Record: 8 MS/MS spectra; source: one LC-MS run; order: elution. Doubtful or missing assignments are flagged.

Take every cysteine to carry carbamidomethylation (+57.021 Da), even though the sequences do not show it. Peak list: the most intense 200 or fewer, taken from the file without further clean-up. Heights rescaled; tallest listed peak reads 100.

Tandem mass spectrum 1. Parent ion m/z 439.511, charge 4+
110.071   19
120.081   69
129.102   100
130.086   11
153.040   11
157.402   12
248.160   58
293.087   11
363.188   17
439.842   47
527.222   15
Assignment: KKPVSKHELVFVDTK
Estimated confidence: tentative, 60%
Labelled peaks: imm. H (110.071), imm. F (120.081), b(2)++ (129.102), y(1)-NH3 (130.086), y(2) (248.160), y(3) (363.188)

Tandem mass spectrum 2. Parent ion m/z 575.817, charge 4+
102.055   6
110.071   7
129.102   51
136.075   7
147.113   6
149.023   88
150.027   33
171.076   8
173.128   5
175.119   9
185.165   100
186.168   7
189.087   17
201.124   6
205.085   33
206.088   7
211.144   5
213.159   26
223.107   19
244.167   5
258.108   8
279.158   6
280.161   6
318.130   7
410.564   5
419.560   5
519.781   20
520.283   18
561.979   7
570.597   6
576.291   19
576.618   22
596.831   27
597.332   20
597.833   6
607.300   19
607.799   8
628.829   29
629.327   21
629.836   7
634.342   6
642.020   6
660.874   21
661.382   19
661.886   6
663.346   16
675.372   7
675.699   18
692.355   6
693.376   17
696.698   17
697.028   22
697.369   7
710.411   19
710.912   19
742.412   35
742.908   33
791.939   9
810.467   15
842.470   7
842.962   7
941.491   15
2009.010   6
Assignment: IVTSSETVVKPM(+15.99)TRPQAVNAR
Estimated confidence: fairly confident, 90%
Modified residues: oxidation on M12
Molecular formula: C97H170N30O32S
Share of listed intensity explained: 45%
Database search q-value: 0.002
Labelled peaks: imm. E (102.055), y(1) (175.119), a(2) (185.165), a(2) 13C (186.168), b(2) (213.159), SET internal (318.130), y(11)+++ (419.560), y(15)+++ (561.979), y(11)-CH4SO++ (596.831), y(11)-CH4SO++ 13C (597.332), y(11)-CH4SO++ 13C2 (597.833), y(11)++ (628.829), y(11)++ 13C (629.327), y(19)+++ (696.698), y(19)+++ 13C (697.028), y(19)+++ 13C2 (697.369), y(13)-CH4SO++ (710.411), y(13)-CH4SO++ 13C (710.912), y(13)++ (742.412), y(13)++ 13C (742.908), y(14)++ (791.939), y(15)-CH4SO++ (810.467), y(15)++ (842.470), y(17)-H2O++ (941.491)

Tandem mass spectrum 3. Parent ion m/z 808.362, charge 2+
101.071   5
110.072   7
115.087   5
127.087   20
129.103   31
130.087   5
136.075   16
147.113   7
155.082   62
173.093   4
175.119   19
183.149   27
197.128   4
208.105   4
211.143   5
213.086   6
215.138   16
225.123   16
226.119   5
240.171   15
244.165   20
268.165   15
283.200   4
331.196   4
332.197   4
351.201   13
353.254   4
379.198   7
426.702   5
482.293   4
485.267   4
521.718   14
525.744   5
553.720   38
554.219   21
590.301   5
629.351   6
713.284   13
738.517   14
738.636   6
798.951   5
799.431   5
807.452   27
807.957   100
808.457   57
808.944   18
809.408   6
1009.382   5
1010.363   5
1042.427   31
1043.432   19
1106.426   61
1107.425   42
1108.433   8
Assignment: ELGPLPDDDDM(+15.99)ASPK
Estimated confidence: fairly confident, 90%
Modified residues: oxidation on M11
Molecular formula: C67H106N16O28S
Share of listed intensity explained: 41%
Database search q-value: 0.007
Labelled peaks: y(1)-H2O (129.103), y(1)-NH3 (130.087), y(1) (147.113), a(2) (215.138), b(2)-H2O (225.123), y(2) (244.165), LGP internal (268.165), y(3) (331.196), b(4)-H2O (379.198), y(10)-CH4SO++ (521.718), y(10)++ (553.720), y(10)++ 13C (554.219), y(9) (1009.382), y(10)-CH4SO (1042.427), y(10)-CH4SO 13C (1043.432), y(10) (1106.426), y(10) 13C (1107.425), y(10) 13C2 (1108.433)

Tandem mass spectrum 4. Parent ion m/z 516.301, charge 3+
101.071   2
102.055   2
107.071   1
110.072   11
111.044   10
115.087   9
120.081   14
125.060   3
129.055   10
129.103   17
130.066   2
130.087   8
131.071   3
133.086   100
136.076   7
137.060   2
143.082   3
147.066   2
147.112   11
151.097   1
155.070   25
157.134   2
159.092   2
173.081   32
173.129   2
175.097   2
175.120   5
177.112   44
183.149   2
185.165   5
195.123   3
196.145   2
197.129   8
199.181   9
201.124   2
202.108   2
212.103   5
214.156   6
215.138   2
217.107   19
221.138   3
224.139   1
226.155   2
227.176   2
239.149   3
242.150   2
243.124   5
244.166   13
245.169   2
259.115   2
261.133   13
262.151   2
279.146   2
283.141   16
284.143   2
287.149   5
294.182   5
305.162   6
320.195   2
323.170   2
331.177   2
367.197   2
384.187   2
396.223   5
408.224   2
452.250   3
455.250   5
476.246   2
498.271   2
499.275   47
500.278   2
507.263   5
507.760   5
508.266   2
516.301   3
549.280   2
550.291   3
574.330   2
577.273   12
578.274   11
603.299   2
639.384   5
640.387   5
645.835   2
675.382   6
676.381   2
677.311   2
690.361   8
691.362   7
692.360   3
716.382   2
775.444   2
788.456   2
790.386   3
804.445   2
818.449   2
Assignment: unknown

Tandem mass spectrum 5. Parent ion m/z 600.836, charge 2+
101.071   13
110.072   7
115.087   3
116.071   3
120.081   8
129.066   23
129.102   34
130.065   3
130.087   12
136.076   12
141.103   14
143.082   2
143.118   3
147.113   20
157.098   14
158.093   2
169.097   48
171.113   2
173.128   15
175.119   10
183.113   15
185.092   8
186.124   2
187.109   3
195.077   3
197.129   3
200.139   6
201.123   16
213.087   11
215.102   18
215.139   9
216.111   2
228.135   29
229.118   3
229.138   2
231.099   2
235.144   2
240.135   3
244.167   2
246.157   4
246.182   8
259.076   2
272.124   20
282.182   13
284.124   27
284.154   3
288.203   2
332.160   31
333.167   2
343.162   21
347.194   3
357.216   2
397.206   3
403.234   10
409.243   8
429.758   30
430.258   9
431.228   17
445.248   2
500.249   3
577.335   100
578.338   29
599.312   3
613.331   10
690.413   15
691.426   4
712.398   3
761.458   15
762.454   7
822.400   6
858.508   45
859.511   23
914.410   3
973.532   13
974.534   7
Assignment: NIDPKAADTKK
Estimated confidence: tentative, 40%
Labelled peaks: y(1)-H2O (129.102), y(1)-NH3 (130.087), y(1) (147.113), a(2) (200.139), b(2) (228.135), b(2) 13C (229.138), b(3) (343.162), y(8)++ (429.758), y(8)++ 13C (430.258), y(7) (761.458), y(8) (858.508), y(8) 13C (859.511), y(9) (973.532), y(9) 13C (974.534)

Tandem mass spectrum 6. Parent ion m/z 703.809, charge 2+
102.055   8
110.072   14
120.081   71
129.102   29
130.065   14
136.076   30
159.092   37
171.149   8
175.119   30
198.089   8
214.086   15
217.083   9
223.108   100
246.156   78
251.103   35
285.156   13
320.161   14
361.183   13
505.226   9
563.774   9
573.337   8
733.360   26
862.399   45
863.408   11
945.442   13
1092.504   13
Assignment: SYFM(+15.99)ECLVDAR
Estimated confidence: confident, 99%
Modified residues: oxidation on M4
Molecular formula: C60H91N15O20S2
Share of listed intensity explained: 64%
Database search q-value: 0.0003
Labelled peaks: imm. E (102.055), imm. F (120.081), imm. Y (136.076), y(1) (175.119), a(2) (223.108), y(2) (246.156), b(2) (251.103), y(3) (361.183), y(8)++ (505.226), y(5) (573.337), y(6) (733.360), y(8)-CH4SO (945.442)

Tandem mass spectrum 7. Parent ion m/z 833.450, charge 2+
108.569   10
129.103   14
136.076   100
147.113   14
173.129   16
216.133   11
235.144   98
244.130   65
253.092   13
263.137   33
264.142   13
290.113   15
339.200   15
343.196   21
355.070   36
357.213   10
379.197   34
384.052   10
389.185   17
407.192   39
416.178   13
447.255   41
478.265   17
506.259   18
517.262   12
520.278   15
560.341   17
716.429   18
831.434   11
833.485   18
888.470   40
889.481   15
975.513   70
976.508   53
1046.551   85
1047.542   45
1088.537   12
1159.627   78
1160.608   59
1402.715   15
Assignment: not identified

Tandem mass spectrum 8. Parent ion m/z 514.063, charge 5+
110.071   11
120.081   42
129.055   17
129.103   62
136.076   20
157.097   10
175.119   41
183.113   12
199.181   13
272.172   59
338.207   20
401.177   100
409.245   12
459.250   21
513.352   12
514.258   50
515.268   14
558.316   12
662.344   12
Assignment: REDIVDTM(+15.99)VFKPSDVM(+15.99)LVHFR
Estimated confidence: tentative, 60%
Labelled peaks: imm. H (110.071), imm. F (120.081), y(1) (175.119), b(3) (401.177), y(3) (459.250), y(4) (558.316)

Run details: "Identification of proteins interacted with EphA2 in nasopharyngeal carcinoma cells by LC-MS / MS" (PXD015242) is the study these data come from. The sample analysed here came from Homo sapiens. The study sought proteins that interact with the receptor tyrosine kinase EphA2 in nasopharyngeal carcinoma cells. EphA2 complexes were co-immunoprecipitated from 5-8F cell lysates, resolved by SDS-PAGE, and the whole lane was cut into bands of different molecular weight; each band was analysed by LC-MS/MS in three replicates. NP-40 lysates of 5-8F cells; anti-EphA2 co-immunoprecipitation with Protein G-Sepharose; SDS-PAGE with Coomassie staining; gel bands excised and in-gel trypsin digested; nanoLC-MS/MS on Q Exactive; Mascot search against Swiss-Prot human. Sample details: strain: 5-8F nasopharyngeal carcinoma cell line; material: cell lysate; health: nasopharyngeal carcinoma; extract: anti-EphA2 co-immunoprecipitate, SDS-PAGE in-gel tryptic digest. The protease here was trypsin. The spectra come from Q Exactive, and fragmentation was by HCD.